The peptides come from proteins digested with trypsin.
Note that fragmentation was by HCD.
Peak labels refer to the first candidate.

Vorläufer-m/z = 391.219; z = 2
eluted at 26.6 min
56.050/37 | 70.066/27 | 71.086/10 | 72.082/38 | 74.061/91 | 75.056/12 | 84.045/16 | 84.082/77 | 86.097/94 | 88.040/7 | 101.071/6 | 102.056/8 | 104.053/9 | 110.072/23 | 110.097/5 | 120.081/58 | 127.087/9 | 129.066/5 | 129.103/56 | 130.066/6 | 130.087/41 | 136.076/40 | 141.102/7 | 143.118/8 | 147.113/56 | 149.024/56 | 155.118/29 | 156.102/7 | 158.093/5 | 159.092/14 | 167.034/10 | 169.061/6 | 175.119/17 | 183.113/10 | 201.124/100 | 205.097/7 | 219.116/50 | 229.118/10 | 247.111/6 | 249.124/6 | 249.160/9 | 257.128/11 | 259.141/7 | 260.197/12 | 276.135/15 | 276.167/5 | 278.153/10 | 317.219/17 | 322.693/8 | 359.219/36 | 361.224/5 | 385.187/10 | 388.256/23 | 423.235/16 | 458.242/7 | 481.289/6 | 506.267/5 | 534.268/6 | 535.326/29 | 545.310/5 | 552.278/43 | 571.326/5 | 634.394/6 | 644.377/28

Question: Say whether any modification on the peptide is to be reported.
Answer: Yes, it bears oxidation on M1.

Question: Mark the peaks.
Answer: 72.08 imm. V, 84.08 imm. K-NH3, 86.10 imm. L/I, 104.05 imm. M, 120.08 imm. F, 129.10 y1-H2O+, 130.09 y1-NH3+, 147.11 y1+, 183.11 b2-CH4SO+, 219.12 a2+, 247.11 b2+, 260.20 y2+, 276.14 int FAG, 317.22 y3+, 359.22 prec-CH4SO++, 388.26 y4+, 458.24 b5-CH4SO+, 535.33 y5+, 571.33 b6-CH4SO+, 634.39 y6+

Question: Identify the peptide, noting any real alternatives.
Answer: M(+15.99)VFAGLK
Match confidence: 99%

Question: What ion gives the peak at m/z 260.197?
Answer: The ion y2+ accounts for m/z 260.197: the last 2 residues (LK), charge 1+.

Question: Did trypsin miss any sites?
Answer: No missed sites.

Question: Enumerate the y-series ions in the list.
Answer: y1, y2, y3, y4, y5 and y6.